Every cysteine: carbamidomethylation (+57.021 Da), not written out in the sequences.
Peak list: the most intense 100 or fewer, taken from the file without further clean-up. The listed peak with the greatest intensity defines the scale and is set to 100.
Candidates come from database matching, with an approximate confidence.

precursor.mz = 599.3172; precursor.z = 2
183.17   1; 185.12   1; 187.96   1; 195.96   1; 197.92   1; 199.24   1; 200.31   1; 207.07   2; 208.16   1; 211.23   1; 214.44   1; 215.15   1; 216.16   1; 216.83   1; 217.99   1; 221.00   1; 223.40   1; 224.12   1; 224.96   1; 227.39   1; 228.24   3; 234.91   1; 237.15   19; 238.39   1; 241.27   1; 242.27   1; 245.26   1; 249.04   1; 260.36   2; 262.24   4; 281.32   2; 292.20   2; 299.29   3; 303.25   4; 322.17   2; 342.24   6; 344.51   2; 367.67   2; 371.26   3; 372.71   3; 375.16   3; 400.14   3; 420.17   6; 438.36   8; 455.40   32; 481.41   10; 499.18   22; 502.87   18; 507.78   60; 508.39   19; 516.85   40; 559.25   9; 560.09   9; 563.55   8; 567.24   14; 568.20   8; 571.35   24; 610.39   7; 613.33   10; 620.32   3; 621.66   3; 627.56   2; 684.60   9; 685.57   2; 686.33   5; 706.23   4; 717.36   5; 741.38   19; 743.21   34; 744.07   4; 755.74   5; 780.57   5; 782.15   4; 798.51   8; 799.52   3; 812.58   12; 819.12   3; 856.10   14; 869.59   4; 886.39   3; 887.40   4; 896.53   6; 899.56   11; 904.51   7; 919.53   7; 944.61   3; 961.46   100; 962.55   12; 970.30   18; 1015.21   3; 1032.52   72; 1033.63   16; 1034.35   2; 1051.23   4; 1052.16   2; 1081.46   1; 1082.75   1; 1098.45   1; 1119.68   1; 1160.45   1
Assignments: 237.15: y2 | 400.14: y3 | 686.33: y6 | 743.21: y7 | 856.10: y8 | 970.30: y9 | 228.24: b2 | 342.24: b3 | 455.40: b4 | 613.33: b6 | 741.38: b7 | 798.51: b8 | 961.46: b9 | 481.41: b9++ | 1032.52: b10 | 516.85: b10++ | 567.24: y5-H2O | 438.36: b4-NH3 | 744.07: y7 isotope | 799.52: b8 isotope | 962.55: b9 isotope | 1033.63: b10 isotope
Peptide call: KVNIGTQGYAF, 99%
Formula: C55H84N14O16
Calculated monoisotopic mass: 1196.6190 Da
Mass error: +0.7 ppm
Explained intensity: 56%
Bond coverage: 9 of 10
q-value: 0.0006
Neutral mass: 1196.620 Da
Cleavage: one end was not made by the enzyme

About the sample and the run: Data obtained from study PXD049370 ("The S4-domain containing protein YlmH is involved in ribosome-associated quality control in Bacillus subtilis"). This one is from Bacillus subtilis subsp. subtilis str. 168. Recorded for this sample: strain: 168; material: cells; medium: LB; extract: anti-FLAG affinity pull-down, in-gel tryptic digest. The digesting enzyme was trypsin. Instrument | Q Exactive Plus. Fragment tolerance: 0.5 m/z.